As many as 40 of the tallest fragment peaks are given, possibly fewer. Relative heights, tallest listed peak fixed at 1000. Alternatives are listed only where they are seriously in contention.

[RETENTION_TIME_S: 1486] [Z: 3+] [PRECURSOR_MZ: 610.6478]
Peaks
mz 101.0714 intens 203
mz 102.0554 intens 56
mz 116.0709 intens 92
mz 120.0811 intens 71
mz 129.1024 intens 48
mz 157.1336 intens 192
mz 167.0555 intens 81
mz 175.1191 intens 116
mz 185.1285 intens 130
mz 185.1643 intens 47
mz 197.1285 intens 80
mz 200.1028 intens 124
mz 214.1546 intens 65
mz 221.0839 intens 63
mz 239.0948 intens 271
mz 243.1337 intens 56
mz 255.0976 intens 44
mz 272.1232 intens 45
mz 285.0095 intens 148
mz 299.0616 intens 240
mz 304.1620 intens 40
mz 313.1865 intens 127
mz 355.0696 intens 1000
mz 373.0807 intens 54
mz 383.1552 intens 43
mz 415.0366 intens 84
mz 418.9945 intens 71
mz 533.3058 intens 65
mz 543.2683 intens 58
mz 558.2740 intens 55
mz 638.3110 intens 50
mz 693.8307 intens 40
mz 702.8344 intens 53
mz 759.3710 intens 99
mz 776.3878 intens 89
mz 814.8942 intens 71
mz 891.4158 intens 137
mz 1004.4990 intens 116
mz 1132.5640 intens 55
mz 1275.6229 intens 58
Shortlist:
#1 IAQLEE[+14.0157]QLDNETKER [90%]
Modifications: methylation on E6; Molecular formula: C76H128N22O30; Error: +2.7 ppm; Intensity explained: 39%; Backbone bonds with an ion: 11 of 14; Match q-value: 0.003; Species: Homo sapiens; Measured neutral mass: 1828.922 Da; Stretches of unproven order: I1-A2, N10-E11, T12-K13
Annotated peaks:
Imm-Q	101.0714
Imm-E	102.0554
a2	157.1336
y1	175.1191
b2	185.1285
y2	304.1620
b3	313.1865
y4	533.3058
y9-NH3^2+	558.2740
y10^2+	638.3110
y11-H2O^2+	693.8307
y11^2+	702.8344
y12^2+	759.3710
y6	776.3878
y13-NH3^2+	814.8942
y7	891.4158
y8	1004.4990
y9	1132.5640
y10	1275.6229

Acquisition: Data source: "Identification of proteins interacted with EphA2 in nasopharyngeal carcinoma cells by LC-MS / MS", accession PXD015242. The sample was prepared from Homo sapiens. Recorded for this sample: strain: 5-8F nasopharyngeal carcinoma cell line; material: cell lysate; health: nasopharyngeal carcinoma; extract: anti-EphA2 co-immunoprecipitate, SDS-PAGE in-gel tryptic digest. Digestion protease: trypsin. Instrument used: Q Exactive. Fragmentation used: HCD.